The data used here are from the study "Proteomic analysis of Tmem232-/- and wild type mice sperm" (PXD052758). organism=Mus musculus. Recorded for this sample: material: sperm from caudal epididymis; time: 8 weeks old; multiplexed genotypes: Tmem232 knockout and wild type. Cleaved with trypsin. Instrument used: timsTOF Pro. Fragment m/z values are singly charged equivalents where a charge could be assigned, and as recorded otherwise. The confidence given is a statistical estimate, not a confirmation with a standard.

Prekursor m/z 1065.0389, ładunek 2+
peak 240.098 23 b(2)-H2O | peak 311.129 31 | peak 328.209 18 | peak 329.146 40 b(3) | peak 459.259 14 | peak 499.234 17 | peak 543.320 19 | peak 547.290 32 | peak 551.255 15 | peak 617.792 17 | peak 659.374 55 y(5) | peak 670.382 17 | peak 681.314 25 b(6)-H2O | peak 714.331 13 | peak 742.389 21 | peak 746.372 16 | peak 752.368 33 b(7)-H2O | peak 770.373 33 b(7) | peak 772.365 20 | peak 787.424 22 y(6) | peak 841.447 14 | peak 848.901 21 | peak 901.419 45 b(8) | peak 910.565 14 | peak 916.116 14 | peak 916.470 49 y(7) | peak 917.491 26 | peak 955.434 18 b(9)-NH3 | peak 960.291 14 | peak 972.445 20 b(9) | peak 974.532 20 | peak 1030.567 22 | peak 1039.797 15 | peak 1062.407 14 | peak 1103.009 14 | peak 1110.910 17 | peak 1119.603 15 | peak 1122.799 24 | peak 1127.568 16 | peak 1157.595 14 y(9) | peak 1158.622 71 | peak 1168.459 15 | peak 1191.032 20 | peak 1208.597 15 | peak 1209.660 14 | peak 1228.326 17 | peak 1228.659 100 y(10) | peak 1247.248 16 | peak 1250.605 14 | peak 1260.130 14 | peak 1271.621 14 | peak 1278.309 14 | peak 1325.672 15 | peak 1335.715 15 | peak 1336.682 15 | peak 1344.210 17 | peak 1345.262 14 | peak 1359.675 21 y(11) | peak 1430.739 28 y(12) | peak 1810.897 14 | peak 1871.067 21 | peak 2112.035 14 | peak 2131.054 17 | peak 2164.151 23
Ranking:
1) EQALQEAMAQLEQLELER [90%]
Molecular formula: C89H149N25O33S
Precursor mass error: +7.6 ppm
Intensity explained: 37%
Cleavages seen: 8 of 17
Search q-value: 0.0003
Protein match: Switch-associated protein 70 (Swap70, Q6A028)
Location: 493-510
Organism: Mus musculus